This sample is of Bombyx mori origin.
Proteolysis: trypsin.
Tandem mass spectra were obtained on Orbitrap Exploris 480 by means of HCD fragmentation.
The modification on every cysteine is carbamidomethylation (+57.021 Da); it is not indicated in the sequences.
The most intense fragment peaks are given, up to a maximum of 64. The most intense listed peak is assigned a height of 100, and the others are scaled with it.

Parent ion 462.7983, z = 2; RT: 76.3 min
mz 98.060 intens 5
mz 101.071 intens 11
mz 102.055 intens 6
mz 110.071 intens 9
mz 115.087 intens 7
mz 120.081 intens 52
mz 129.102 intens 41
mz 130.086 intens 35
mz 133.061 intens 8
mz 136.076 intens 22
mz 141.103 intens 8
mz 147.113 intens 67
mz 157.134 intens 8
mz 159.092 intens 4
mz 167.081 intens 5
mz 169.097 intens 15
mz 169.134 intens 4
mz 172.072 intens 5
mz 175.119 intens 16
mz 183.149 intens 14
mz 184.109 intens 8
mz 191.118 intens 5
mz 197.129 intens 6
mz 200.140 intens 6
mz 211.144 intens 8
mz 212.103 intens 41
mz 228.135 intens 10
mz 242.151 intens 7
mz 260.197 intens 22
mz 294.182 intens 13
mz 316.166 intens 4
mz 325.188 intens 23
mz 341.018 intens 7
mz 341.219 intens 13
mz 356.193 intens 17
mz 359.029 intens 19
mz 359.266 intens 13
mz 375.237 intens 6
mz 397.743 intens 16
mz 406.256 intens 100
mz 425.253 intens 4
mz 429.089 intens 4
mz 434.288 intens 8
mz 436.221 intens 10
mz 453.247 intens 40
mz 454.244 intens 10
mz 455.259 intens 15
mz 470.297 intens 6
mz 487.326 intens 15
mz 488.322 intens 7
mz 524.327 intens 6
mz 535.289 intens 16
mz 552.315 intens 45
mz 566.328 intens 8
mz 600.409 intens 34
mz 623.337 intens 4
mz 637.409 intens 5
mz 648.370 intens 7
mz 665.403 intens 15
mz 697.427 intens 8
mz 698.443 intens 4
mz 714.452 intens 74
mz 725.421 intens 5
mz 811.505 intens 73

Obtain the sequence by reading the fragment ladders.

Neutral mass 923.582 Da (precursor m/z 462.7983, 2+).

The y ladder begins at 19.018 (water plus a proton) and is read from the C-terminus:
y1 147.113: +128.095 = K
y2 260.197: +113.084 = L/I
y3 359.266: +99.069 = V
y4 487.326: +128.060 = Q
y5 600.409: +113.083 = L/I
y6 714.452: +114.043 = N
y7 811.505: +97.053 = P
Final y -> MH+: 113.08 = L/I

b fragments, read from the N-terminus, starting with one proton (1.007):
b2 211.144: +210.137 = a gap that fits L/I + P (order open)
b3 325.188: +114.044 = N
b5 566.328: +241.140 = a gap that fits L/I + Q (order open)
b6 665.403: +99.075 = V
The whole peptide (MH+ - H2O) lies 241.18 above the last b ion, matching a gap that fits K + L/I (order open)

Match = IPNLQVIK, mass (calc.) = 923.580 Da. The masses do not tell L from I, so that choice is not read from the ladders.

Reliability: 0.99
Ions assigned:
101.071	imm. Q
129.102	y1-H2O+
130.086	y1-NH3+
147.113	y1+
183.149	a2+
184.109	int PN-CO
200.140	int NL-CO
211.144	b2+
212.103	int PN
228.135	int NL
242.151	int LQ
260.197	y2+
325.188	b3+
341.219	int LQV
356.193	int NLQ
359.266	y3+
397.743	y7-NH3++
406.256	y7++
453.247	int PNLQ
455.259	int NLQV
470.297	y4-NH3+
487.326	y4+
552.315	int PNLQV
566.328	b5+
600.409	y5+
637.409	a6+
648.370	b6-NH3+
665.403	b6+
697.427	y6-NH3+
714.452	y6+
811.505	y7+